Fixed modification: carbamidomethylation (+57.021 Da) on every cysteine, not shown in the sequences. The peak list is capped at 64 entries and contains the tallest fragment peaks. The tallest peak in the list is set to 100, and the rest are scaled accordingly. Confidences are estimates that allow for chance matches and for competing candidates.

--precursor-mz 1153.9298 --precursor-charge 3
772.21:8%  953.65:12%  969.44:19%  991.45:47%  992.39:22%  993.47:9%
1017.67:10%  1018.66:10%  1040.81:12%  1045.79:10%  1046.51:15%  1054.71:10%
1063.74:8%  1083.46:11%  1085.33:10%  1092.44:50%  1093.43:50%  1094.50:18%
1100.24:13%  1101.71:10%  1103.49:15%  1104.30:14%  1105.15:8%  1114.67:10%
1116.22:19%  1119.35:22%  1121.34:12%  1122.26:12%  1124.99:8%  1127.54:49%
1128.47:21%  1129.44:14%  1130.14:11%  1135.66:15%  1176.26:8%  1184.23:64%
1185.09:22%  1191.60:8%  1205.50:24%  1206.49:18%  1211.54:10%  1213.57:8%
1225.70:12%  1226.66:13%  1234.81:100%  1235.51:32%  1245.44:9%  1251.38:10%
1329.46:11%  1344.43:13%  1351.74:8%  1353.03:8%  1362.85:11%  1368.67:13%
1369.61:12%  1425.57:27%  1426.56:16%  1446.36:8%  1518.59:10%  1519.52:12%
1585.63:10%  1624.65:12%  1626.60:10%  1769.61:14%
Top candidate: INSQRPFNAEPPPELLTEGYITPNPIFFTR via the M+1 peak [highly likely, 85%]; else another sequence or form [less likely, 15%]
Molecular formula: C160H240N40O46; Matched intensity: 46%; Backbone bonds with an ion: 9 of 29; Order not fixed by the main ion series: I1-N8, A9-P11, P13-E18, P23-F27, F28-R30
Assignments:
b22^2	1234.81
b21^2	1184.23
y9	1092.44
b20^2	1127.54
y8	991.45
y12	1425.57
y10	1205.50
y8 13C	992.39
y10 13C	1206.49
y12 13C	1426.56
y19^2	1103.49
y11	1368.67
b22-H2O^2	1225.70
y11 13C	1369.61
b18^2	1017.67
b27^2	1518.59
y22^2	1251.38
y18^2	1054.71

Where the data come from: The proteins had been digested by trypsin. Note that fragmentation was by CID. MS2 resolution: low (0.5 m/z tolerance).